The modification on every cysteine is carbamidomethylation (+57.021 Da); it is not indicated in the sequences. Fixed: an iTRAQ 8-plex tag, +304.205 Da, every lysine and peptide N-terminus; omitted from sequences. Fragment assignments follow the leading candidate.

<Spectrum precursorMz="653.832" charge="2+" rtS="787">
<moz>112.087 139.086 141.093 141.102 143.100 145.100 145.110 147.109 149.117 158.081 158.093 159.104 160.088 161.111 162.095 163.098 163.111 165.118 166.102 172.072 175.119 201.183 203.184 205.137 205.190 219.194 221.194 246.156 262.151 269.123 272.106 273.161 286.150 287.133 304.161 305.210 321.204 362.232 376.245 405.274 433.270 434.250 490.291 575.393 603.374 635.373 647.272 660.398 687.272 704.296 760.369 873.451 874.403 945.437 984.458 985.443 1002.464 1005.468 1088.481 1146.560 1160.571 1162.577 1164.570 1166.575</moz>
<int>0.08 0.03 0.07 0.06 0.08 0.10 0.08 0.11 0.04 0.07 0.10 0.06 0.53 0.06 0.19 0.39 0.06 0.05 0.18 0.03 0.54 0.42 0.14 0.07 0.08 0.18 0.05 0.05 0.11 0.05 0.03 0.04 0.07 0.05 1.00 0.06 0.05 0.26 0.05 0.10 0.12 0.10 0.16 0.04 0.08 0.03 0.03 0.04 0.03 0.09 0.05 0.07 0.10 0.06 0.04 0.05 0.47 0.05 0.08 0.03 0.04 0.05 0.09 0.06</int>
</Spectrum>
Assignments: 112.087 imm. R-NH3, 158.093 y1-NH3, 172.072 int GGG, 175.119 y1, 286.150 y2-H2O, 287.133 y2-NH3, 304.161 y2, 305.210 tag ion, 362.232 b1, 405.274 a2, 433.270 b2, 490.291 b3, 603.374 b4, 647.272 y6, 660.398 b5, 687.272 y7-NH3, 704.296 y7, 874.403 y9, 945.437 y10
Putative peptide: GAGLGGGNDER
How sure: 60%
Not ruled out: GAGIGGGNDER, probability 40%
The I/L forms fit the peaks equally well.

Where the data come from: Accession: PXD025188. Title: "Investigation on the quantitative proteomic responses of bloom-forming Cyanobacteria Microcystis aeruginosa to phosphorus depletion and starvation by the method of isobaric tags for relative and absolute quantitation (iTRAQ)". The sample is from Microcystis aeruginosa. Conditions of this sample: strain: FACHB-905; material: cells; medium: BG-11 with varied phosphorus; time: 7 days; mixed conditions: phosphorus 5.4 mg/L (2 replicates), 0.054 mg/L (3 replicates), 0 mg/L (3 replicates); fraction: SCX fraction 6. Digestion protease: trypsin. Spectra from Q Exactive HF, fragmentation method HCD.